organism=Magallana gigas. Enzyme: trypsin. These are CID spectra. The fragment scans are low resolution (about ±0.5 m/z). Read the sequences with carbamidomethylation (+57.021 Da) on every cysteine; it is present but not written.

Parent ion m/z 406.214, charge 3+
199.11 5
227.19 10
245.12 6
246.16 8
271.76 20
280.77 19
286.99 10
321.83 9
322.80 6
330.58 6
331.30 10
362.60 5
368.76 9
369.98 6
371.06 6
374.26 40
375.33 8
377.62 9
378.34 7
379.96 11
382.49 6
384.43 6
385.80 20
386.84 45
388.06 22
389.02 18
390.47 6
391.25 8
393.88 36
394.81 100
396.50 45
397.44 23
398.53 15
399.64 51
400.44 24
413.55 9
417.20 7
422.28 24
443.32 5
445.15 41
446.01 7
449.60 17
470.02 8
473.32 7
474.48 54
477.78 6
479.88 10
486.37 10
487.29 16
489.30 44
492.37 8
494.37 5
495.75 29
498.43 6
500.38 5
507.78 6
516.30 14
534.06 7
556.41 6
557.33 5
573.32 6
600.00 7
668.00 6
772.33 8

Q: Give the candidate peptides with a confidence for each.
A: ILSESNQAQAR [99%]

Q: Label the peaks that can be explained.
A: {"y2": 246.16, "y3": 374.26, "y4": 445.15, "y5": 573.32, "y9^2": 495.75, "b2": 227.19, "b7": 772.33, "b7^2": 386.84, "b8^2": 422.28, "b9^2": 486.37, "a2": 199.11, "y3 iso1": 375.33, "y4 iso1": 446.01}

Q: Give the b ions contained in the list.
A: b2, b7, b8 and b9.

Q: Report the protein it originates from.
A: Elongation factor Tu, mitochondrial (A0A8W8M711), residues 87 to 97 (not unique: other genes encoding it, 3).